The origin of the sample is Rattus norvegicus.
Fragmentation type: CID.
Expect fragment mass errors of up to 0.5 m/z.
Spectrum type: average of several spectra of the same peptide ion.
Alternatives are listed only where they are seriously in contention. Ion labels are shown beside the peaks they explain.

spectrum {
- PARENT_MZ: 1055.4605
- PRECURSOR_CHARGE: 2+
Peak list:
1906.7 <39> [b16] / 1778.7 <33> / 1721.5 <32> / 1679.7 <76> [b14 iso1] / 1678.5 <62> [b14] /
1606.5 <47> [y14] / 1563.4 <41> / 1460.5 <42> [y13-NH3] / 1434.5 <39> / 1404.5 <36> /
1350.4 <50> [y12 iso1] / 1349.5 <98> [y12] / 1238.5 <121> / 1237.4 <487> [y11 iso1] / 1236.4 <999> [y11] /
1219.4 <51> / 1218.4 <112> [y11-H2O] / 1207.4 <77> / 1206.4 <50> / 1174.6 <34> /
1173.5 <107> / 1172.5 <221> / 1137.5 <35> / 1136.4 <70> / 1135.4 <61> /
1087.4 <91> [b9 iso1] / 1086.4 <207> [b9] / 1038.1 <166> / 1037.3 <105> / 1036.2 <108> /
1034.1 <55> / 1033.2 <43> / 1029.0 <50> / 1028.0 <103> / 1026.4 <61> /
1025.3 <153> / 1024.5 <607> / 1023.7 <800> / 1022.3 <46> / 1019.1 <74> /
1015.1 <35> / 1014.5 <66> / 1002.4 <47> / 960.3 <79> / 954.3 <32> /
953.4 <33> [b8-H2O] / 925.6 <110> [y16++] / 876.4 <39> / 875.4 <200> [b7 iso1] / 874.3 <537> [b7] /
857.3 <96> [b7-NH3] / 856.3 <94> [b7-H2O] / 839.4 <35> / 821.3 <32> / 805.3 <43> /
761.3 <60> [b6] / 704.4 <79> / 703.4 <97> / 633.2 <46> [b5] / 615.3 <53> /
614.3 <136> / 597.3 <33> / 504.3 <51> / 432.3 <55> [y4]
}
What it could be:
- MEKDEQIPDGM[Oxidation]C[Carbamidomethyl]IDVEGK (0.99)
Chemical formula: C85H140N22O34S3
Calculated mass: 2108.9064 Da
Share of listed intensity explained: 46%
Taxon: Rattus norvegicus